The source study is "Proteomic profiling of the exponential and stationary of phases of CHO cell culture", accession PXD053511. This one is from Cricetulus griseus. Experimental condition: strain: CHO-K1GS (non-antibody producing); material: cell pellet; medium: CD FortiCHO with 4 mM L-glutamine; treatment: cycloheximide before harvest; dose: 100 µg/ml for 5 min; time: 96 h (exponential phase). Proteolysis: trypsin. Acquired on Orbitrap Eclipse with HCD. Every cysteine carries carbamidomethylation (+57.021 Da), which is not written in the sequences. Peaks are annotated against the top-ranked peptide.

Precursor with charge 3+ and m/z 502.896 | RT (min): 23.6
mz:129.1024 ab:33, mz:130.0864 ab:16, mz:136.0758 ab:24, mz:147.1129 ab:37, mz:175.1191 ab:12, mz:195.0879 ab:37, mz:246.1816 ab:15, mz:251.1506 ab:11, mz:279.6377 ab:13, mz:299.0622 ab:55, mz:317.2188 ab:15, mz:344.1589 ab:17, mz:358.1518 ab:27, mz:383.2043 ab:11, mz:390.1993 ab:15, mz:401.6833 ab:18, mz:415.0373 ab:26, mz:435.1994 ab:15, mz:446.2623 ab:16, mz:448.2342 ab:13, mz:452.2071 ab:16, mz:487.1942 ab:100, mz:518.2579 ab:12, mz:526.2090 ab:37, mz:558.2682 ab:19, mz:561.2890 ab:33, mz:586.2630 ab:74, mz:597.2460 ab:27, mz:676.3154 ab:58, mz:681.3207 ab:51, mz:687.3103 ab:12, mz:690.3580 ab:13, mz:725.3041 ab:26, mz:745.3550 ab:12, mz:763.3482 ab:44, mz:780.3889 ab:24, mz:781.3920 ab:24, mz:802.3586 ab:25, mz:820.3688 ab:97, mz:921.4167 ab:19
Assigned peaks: 147.1129 y1 | 246.1816 y2 | 317.2188 y3 | 446.2623 y4 | 561.2890 y5 | 676.3154 y6 | 763.3482 y7 | 820.3688 y8 | 921.4167 y9 | 195.0879 b2 | 358.1518 b3 | 487.1942 b4 | 586.2630 b5 | 687.3103 b6 | 344.1589 b6²⁺ | 129.1024 y1-H2O | 130.0864 y1-NH3 | 802.3586 y8-H2O | 401.6833 y8-H2O²⁺ | 452.2071 y9-H2O²⁺ | 558.2682 a5 | 136.0758 imm. Y
Best candidate: GHYEVTGSDDEAVK
Reliability: 0.99
Modified residues: none
Elemental formula: C63H95N17O26
Explained intensity: 66%
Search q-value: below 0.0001
Observed mass: 1505.666 Da
Order not fixed by the main ion series: G1-H2
Probable second peptide in the scan: HIDCAQVYQNEK, charge 3, m/z 502.23; its peaks: 251.1506 b2 | 390.1993 y3 | 518.2579 y4 | 526.2090 b4 | 597.2460 b5 | 681.3207 y5 | 725.3041 b6 | 780.3889 y6